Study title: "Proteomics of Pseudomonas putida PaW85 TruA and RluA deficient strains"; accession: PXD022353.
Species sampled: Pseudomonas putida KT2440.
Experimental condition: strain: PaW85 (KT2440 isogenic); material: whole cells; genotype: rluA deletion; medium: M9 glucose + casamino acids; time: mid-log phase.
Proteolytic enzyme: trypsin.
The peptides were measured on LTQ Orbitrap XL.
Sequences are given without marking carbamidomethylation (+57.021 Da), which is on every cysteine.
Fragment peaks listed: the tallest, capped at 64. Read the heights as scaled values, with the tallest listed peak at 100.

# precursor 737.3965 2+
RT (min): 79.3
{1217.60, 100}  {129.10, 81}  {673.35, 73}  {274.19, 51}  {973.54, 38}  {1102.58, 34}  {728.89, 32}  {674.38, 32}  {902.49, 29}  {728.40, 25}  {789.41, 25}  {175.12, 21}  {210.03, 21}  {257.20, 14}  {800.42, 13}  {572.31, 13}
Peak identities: 175.12 y1 +R | 274.19 y2 +V | 674.38 y6 | 789.41 y7 +D | 902.49 y8 +L | 973.54 y9 +A | 1102.58 y10 +E | 1217.60 y11 +D | 673.35 y12(2+) +K | 257.20 b2 +KK | 572.31 b5 +DEA | 800.42 b7 +LD | 728.40 prec-18(2+) | 728.89 prec-17(2+)
Suggested sequence: KKDEALDTLGEVR
Conf.: firm
Other candidates: none in contention
Modifications: none
Calculated mass: 1472.7835 Da
Matched intensity: 83%
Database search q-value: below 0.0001
Protein: Poly granule-associated protein (PP_5008, Q88D20)
Protein positions: 8-20
Measured neutral mass: 1472.778 Da
Order taken from the database: T8-E11